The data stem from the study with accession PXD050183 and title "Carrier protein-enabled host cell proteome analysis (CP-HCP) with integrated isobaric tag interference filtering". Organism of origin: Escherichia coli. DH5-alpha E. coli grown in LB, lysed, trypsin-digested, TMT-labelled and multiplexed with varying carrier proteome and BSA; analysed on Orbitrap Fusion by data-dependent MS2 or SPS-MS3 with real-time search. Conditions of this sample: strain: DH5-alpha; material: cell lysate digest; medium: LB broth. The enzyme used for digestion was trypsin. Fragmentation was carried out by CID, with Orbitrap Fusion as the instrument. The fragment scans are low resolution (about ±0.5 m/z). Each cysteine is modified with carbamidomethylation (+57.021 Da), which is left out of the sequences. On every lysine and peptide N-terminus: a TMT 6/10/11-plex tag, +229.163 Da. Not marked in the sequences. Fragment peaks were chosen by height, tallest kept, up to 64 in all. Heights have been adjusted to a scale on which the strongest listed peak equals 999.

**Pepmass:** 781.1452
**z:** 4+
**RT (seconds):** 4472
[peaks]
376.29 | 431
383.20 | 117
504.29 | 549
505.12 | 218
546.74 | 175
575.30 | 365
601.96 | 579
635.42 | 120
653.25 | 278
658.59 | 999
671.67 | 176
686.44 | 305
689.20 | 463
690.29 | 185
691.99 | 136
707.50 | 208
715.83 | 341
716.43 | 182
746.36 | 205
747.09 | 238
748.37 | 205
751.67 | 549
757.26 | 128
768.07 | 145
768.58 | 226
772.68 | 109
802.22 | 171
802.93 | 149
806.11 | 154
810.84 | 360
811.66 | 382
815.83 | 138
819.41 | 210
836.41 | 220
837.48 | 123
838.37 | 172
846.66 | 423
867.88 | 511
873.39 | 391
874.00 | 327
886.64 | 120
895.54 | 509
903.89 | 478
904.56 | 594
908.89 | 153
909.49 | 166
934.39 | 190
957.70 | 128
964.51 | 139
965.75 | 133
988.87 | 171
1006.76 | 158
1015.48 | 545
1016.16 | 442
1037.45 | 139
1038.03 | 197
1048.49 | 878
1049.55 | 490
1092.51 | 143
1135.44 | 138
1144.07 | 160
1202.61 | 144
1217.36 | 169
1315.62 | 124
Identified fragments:
mz,ion
376.29,y1+
504.29,y2+
505.12,y2+ iso1
546.74,y7++
575.30,y3+
635.42,b3+
689.20,y4+ or y10++
746.36,y11++
748.37,b4+
751.67,b12++
810.84,y12++
815.83,b13++
819.41,b5+
836.41,y5+
837.48,y5+ iso1
846.66,y13++
873.39,b14++
903.89,y14++
908.89,b15++
934.39,b6+
964.51,y6+
988.87,y16++
1015.48,b17++
1037.45,y17++
1048.49,b7+
1049.55,b7+ iso1
1092.51,y7+
1202.61,b9+
1217.36,b20++
1315.62,b10+
Potential peptides:
  EEFLADNPGIDAEDANVQQFNAQK: 99%
Chemical formula: C130[13C]8H211N33[15N]2O47
Share of listed intensity explained: 50%
Cleavages seen: 20 of 23
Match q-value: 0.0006
Protein match: Acidic protein MsyB (msyB, P25738)
Protein positions: 16-39
Order taken from the database: E1-F3, N16-V17